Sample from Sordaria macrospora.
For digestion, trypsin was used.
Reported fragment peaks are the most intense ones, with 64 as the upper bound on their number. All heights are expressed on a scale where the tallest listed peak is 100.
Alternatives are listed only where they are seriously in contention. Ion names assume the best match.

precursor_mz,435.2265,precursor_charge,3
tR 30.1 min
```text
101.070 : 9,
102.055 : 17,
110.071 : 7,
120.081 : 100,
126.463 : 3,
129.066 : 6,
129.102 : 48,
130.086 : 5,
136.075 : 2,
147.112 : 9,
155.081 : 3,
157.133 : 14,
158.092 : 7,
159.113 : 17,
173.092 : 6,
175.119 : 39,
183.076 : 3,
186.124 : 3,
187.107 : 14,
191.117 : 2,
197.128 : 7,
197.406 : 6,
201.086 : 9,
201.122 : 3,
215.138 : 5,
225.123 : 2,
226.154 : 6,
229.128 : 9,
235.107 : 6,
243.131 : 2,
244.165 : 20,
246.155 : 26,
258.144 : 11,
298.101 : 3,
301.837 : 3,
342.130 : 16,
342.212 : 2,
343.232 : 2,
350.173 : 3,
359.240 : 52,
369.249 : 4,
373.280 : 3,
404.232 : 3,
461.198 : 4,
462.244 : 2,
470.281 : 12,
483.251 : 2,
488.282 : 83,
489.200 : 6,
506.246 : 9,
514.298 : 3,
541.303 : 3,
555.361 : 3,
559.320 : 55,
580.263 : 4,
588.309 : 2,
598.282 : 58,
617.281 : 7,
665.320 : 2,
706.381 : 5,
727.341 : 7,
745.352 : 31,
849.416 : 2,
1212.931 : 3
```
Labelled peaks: y1 +R = 175.119; y2 +A = 246.155; y3 +I = 359.240; y4 +E = 488.282; y5 +A = 559.320; y6 +F = 706.381; y10^2 = 588.309; b2 +GA = 129.066; b5 +KPE = 483.251; b6 +D = 598.282; b7 +F = 745.352; y1-NH3 = 158.092; y2-NH3 = 229.128; y3-NH3 = 342.212; y5-H2O = 541.303; b3-H2O^2 = 120.081; b7-H2O = 727.341; a2 = 101.070; internal-AE-CO = 173.092; internal-AE-H2O = 183.076; internal-AE = 201.086; internal-KP = 226.154; internal-PED = 342.130; internal-PEDF = 489.200; E immonium = 102.055
What it could be:
1. GAKPEDFAEIAR, near certain
Mods: none
Chemical formula: C57H90N16O19
Mass error: +0.7 ppm
Protein: propanoyl-CoA C-acyltransferase (SMACR_08249, A0A8S8ZMG0)
Residues: 167-178
Neutral mass: 1302.658 Da
Specificity: one end was not made by the enzyme